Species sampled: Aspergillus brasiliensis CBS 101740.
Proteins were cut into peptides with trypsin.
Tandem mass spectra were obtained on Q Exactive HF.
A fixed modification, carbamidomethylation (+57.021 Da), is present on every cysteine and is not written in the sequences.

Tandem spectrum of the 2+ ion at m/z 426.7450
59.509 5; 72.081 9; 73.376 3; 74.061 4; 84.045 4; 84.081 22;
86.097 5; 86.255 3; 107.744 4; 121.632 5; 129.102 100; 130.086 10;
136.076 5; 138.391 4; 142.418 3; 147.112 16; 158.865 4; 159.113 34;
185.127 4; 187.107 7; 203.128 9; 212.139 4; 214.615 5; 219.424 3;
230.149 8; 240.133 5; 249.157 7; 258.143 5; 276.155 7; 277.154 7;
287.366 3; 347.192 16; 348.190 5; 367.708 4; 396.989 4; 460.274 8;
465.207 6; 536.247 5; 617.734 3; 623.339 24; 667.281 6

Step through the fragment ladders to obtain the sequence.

Precursor m/z 426.7450, charge 2+, neutral mass 851.475 Da.

Here is the y series, read from the C-terminus and starting from water plus a proton (19.018):
y1 147.112: +128.094 = K
y2 276.155: +129.043 = E
y3 347.192: +71.037 = A
y4 460.274: +113.082 = L/I
y5 623.339: +163.065 = Y
Last y -> MH+ (whole peptide): 229.14 = maybe K + T; order not shown

Combined: [229.14]YLAEK. These steps give only the mass of each gap. Leu and Ile weigh the same, so both are written L.

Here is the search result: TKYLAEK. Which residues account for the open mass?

TK accounts for the 229.14 gap (calc. 229.143).
The peptide's calculated mass is 851.475 Da.

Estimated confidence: 99%
Assignments:
m/z 147.112: y1
m/z 276.155: y2
m/z 347.192: y3
m/z 460.274: y4
m/z 623.339: y5
m/z 230.149: b2
m/z 129.102: y1-18
m/z 130.086: y1-17
m/z 258.143: y2-18
m/z 367.708: y6-17^2
m/z 212.139: b2-18
m/z 74.061: a1
m/z 348.190: internal YLA
m/z 84.045: Imm-E-18
m/z 84.081: Imm-K-17
m/z 86.097: Imm-L/I
m/z 136.076: Imm-Y